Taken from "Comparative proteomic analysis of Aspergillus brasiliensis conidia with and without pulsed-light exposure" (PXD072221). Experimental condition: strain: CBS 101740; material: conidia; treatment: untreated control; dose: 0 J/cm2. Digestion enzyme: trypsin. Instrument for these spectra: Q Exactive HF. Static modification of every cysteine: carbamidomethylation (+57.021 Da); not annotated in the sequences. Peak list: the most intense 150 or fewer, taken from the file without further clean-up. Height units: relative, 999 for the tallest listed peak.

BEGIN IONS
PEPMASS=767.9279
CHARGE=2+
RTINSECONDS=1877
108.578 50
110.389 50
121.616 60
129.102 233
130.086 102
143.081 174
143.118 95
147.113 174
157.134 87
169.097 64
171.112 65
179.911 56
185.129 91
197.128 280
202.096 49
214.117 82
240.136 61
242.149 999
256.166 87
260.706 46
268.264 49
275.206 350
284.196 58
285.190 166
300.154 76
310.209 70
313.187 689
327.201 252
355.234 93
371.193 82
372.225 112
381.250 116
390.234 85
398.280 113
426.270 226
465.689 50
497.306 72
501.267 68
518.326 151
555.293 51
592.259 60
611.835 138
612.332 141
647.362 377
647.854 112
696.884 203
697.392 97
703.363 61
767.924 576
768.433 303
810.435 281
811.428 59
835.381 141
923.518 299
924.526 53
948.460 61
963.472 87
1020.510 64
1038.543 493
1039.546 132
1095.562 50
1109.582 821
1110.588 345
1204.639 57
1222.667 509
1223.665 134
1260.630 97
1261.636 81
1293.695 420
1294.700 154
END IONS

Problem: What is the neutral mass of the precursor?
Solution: Multiplying (m/z − 1.00728) by 2 gives a neutral mass of 1533.841 Da.

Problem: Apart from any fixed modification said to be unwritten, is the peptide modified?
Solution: No.

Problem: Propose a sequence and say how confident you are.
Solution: AAVALADLYEKDKK
P(correct): 0.99

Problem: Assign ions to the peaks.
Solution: 147.113: y1, 275.206: y2, 390.234: y3, 518.326: y4, 647.362: y5, 810.435: y6, 923.518: y7, 1038.543: y8, 1109.582: y9, 555.293: y9^2+, 1222.667: y10, 611.835: y10^2+, 1293.695: y11, 696.884: y12^2+, 143.081: b2, 242.149: b3, 313.187: b4, 426.270: b5, 497.306: b6, 612.332: b7, 1260.630: b12, 129.102: y1-H2O, 130.086: y1-NH3, 372.225: y3-H2O, 1204.639: y10-H2O, 285.190: a4, 767.924: precursor^2+, 143.118: AV-CO internal, 157.134: AL-CO internal, 171.112: AV internal, 185.129: AL internal, 256.166: ALA internal, 284.196: VAL internal, 300.154: LAD internal, 355.234: AVAL internal, 371.193: ALAD internal, 501.267: EKDK internal, 697.392: y12^2+ isotope, 768.433: precursor^2+ isotope, 924.526: y7 isotope, 1039.546: y8 isotope, 1110.588: y9 isotope, 1223.665: y10 isotope, 1261.636: b12 isotope, 1294.700: y11 isotope

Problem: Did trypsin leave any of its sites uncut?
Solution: 2 missed: after K11 and K13.